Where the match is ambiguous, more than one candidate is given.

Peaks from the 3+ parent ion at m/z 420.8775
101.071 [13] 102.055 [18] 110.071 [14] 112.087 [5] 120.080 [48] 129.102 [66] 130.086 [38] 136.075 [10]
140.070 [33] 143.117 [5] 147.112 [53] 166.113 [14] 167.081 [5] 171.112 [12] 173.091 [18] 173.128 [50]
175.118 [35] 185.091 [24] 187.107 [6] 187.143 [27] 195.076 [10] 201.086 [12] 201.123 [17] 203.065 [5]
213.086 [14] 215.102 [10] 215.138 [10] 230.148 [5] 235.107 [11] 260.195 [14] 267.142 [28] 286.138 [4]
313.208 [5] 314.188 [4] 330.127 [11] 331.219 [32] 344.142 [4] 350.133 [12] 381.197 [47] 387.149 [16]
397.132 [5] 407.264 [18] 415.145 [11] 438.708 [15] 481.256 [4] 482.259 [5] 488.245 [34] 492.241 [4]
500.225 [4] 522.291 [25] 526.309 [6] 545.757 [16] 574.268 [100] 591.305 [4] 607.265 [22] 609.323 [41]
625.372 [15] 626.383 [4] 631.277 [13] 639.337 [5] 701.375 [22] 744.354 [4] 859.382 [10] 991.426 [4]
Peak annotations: 175.12 [y1 +R] | 331.22 [y2 +R] | 166.11 [y2^2] | 267.14 [y4^2 +SD] | 381.20 [y6^2 +ID] | 438.71 [y7^2 +D] | 488.25 [y8^2 +V] | 545.76 [y9^2 +D] | 574.27 [y10^2 +G] | 171.11 [b2 +IG] | 286.14 [b3 +D] | 313.21 [y2-18] | 314.19 [y2-17] | 631.28 [y5-17] | 744.35 [y6-17] | 859.38 [y7-17] | 143.12 [a2] | 330.13 [DVD internal] | 344.14 [DID internal] | 387.15 [GDVD internal] | 112.09 [immonium R-17]
Proposed sequence: IGDVDIDSDRR (prob. 99%)
PTMs: none; Cleavages seen: 8 of 10; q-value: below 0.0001; Protein: Arginine permease CAN1 (CAN1, P04817); Protein's organism: Saccharomyces cerevisiae; Order not shown by the fragments: I6-D7, S8-D9

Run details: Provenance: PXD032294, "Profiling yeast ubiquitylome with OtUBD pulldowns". This one is from Saccharomyces cerevisiae. Conditions of this sample: material: whole cell lysate, affinity pulldown eluate; medium: YPD; time: mid-exponential phase. Digestion was done with trypsin. Source instrument: Q Exactive.